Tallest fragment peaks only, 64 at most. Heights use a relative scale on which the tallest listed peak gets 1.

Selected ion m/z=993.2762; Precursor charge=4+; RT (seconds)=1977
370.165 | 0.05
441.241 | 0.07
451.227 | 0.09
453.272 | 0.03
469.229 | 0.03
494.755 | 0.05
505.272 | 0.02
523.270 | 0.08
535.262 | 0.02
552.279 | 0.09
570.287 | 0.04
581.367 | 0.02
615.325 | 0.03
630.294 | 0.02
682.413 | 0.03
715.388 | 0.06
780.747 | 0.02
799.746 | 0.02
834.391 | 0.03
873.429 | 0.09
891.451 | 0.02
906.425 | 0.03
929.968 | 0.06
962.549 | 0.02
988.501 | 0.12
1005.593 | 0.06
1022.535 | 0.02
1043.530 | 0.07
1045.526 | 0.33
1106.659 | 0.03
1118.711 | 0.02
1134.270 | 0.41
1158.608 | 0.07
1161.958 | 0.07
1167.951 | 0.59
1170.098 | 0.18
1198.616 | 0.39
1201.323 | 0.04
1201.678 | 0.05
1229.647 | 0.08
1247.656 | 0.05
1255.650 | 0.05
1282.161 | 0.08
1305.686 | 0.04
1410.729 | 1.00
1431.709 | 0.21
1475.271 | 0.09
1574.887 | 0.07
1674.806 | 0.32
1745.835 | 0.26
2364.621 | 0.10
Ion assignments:
m/z 505.272: y4
m/z 891.451: y8
m/z 988.501: y9 +P
m/z 494.755: y9^2+
m/z 1045.526: y10 +G
m/z 523.270: y10^2+
m/z 1158.608: y11 +I
m/z 1229.647: y12 +A
m/z 615.325: y12^2+
m/z 1431.709: y14 +SD
m/z 1674.806: y16 +GW
m/z 1745.835: y17 +A
m/z 873.429: y17^2+
m/z 929.968: y18^2+ +L
m/z 1043.530: y20^2+ +NI
m/z 1170.098: y23^2+ +PGV
m/z 1198.616: y24^2+ +G
m/z 1410.729: y28^2+
m/z 1134.270: y33^3+
m/z 1167.951: y34^3+ +T
m/z 570.287: b6
m/z 1022.535: b10
m/z 1574.887: b15
m/z 451.227: b5-18
m/z 552.279: b6-18
m/z 453.272: int. PEIL
m/z 581.367: int. PEILK
Proposed sequence: GPNTVTPEILKPDVIGPGVNILAGWSDAIGPTGLDKDSR - 90%
Modifications: none
Intensity explained: 81%
Precursor neutral mass: 3969.076 Da

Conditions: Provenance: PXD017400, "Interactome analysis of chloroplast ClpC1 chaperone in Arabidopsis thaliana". Sampled organism(s): Arabidopsis thaliana. The sample: material: rosette leaf, StrepTactin affinity eluate. Protein cleavage by trypsin. MS/MS acquired on Q Exactive.